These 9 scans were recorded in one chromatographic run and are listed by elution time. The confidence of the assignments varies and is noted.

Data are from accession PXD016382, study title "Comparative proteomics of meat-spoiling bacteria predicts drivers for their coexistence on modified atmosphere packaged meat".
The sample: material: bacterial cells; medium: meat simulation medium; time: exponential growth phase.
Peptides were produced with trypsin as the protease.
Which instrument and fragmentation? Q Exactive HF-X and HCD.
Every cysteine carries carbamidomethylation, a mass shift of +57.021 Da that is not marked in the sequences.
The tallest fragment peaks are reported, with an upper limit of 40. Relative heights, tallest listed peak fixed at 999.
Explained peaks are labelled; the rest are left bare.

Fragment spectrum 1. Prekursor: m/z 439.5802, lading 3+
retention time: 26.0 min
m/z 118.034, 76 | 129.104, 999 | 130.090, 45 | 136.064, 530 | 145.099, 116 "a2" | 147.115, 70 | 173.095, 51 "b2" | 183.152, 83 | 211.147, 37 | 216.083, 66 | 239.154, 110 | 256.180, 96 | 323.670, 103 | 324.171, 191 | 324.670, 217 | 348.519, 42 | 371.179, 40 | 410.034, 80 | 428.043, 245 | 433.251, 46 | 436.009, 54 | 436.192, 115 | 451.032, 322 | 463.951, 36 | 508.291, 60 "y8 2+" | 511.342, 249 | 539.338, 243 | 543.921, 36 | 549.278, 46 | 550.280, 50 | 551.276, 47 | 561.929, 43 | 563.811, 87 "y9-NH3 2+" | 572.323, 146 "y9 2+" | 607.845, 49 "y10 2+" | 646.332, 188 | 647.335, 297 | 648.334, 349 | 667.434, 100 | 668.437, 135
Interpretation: TAQQNIEVTRR via the M+1 peak
Est. probability: 50%
Alternative assignments: other (50%)

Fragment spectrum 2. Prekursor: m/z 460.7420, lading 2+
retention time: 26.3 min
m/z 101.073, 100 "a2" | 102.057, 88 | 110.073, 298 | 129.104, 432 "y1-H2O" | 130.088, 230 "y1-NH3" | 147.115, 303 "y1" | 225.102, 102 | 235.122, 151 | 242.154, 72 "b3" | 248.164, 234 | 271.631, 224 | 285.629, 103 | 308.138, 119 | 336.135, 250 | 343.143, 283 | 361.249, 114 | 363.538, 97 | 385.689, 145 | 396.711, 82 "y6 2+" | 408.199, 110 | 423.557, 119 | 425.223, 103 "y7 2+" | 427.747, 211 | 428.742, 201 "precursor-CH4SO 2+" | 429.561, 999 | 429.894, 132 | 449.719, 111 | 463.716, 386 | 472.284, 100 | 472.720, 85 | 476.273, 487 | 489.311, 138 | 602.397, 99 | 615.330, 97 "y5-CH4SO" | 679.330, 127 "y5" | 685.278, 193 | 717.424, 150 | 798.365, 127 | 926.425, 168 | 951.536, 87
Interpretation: AGIDM(ox)NRK
Est. probability: 85%
Alternative assignments: other (15%)
PTMs: oxidation on M5
Organism: Brochothrix thermosphacta

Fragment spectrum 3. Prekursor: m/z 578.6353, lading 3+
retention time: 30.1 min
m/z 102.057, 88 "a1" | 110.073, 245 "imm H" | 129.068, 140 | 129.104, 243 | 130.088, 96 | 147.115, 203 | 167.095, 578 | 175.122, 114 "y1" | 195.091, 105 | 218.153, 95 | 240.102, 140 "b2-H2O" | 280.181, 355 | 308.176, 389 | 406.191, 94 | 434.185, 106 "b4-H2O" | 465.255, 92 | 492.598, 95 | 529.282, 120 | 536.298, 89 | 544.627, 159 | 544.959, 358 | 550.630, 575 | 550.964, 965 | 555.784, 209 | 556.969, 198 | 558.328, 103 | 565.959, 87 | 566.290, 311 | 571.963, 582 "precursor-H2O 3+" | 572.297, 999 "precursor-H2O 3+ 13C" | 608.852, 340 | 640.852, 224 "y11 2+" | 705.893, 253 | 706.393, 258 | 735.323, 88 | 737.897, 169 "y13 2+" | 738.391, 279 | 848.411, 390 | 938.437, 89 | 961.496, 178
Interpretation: EQGHTVM(ox)IATGRPYR via the M+2 peak
Est. probability: 40%
Alternative assignments: other (60%)

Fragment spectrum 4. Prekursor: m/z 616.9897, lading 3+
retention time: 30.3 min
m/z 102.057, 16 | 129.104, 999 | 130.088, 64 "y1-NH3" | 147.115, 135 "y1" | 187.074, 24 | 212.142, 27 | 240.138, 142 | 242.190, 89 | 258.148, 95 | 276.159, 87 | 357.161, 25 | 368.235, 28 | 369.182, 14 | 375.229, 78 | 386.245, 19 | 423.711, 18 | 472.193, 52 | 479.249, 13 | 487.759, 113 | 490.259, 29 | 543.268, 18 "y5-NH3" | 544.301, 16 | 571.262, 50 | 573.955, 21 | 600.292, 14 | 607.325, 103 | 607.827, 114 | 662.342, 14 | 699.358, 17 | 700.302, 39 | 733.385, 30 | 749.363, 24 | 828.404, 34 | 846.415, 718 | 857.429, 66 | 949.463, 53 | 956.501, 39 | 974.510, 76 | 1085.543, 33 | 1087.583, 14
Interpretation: KHEQTLDLADHDQAVK via the M+1 peak
Est. probability: 45%
Alternative assignments: other (55%)

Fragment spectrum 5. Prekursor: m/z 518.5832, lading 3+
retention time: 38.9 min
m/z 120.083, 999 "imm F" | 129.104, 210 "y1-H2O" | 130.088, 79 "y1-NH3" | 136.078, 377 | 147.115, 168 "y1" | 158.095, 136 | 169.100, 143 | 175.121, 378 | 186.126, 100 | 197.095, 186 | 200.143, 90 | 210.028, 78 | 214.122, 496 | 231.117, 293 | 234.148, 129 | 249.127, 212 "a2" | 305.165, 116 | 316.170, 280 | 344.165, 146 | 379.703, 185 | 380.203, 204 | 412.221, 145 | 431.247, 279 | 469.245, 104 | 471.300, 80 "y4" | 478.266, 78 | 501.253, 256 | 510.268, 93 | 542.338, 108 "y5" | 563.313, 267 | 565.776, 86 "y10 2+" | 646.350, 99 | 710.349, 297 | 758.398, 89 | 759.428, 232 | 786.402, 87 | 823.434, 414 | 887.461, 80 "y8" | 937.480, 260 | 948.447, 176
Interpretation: EFFNETDEAVN(-nh3)KK
Est. probability: 70%
Alternative assignments: other (30%)

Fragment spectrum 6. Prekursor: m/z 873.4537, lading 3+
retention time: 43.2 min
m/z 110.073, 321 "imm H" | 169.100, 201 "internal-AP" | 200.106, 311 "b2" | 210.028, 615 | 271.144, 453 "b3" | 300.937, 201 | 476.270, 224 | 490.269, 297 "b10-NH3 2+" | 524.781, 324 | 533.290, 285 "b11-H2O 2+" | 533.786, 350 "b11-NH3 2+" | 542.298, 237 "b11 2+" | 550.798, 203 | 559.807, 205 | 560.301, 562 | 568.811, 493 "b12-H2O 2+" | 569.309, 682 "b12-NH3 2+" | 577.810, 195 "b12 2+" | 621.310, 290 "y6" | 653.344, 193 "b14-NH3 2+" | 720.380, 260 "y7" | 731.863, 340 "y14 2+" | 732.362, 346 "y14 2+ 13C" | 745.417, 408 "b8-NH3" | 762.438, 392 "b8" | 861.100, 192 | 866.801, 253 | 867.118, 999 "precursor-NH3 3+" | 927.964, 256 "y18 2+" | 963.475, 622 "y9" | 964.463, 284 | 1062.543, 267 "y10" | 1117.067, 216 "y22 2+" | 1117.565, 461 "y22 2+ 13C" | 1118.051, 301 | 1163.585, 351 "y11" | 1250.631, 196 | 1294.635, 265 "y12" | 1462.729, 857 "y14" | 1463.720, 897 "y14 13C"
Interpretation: QAAIHAGIPHSAPAMTVNEVCGSGLK via the M+2 peak
Est. probability: 90%
PTMs: only the fixed ones
Organism: Brochothrix thermosphacta

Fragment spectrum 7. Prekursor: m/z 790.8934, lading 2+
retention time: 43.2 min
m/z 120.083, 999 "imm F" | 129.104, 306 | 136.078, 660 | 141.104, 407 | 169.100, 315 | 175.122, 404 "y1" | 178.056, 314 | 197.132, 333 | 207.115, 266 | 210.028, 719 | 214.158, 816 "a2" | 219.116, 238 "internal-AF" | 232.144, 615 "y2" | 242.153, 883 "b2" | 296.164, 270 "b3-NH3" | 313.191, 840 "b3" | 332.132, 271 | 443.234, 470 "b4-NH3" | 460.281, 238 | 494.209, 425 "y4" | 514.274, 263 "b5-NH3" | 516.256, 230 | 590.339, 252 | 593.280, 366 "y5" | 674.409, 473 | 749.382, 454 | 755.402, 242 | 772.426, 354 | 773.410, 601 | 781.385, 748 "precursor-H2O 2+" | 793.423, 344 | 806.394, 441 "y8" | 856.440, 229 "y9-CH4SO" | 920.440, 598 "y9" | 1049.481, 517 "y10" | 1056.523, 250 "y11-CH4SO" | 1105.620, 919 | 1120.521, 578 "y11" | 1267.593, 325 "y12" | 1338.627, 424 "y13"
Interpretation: QLAFAENGGVVM(ox)DGR via the M+1 peak
Est. probability: 99%
PTMs: oxidation on M12
Organism: Brochothrix thermosphacta

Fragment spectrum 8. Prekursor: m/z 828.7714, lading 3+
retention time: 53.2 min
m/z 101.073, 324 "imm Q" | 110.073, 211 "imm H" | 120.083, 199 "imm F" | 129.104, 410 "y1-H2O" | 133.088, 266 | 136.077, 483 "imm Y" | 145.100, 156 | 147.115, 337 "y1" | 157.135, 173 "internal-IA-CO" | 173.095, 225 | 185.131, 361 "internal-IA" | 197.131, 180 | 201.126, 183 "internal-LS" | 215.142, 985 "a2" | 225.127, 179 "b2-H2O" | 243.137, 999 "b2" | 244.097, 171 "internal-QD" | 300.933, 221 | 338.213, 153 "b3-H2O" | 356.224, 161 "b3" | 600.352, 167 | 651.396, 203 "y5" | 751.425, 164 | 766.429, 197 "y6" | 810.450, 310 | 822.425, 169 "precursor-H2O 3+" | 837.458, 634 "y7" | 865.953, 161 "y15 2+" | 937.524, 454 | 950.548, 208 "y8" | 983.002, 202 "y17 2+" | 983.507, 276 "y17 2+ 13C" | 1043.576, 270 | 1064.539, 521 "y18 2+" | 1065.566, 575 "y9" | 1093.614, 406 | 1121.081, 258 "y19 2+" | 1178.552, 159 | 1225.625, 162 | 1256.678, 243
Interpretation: ELIYSFHELSAQDIADNVYKK via the M+1 peak
Est. probability: 90%
PTMs: none

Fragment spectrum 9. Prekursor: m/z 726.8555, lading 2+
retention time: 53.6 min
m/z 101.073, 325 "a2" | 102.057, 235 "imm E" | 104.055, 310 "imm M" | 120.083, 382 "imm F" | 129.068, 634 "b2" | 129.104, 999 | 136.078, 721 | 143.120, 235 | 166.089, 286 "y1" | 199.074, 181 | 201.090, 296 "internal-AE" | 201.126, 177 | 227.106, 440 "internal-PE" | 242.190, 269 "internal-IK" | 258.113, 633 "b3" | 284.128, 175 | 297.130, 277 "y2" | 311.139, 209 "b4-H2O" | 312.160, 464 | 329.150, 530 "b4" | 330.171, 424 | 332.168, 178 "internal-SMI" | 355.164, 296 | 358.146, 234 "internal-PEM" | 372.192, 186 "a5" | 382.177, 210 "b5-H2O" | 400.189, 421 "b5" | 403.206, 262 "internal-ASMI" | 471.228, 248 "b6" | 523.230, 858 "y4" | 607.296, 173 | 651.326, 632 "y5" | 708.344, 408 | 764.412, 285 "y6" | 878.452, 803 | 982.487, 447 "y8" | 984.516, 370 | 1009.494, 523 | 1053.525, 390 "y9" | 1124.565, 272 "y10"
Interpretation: GAEAAASMIKPEMF
Est. probability: 99%
PTMs: none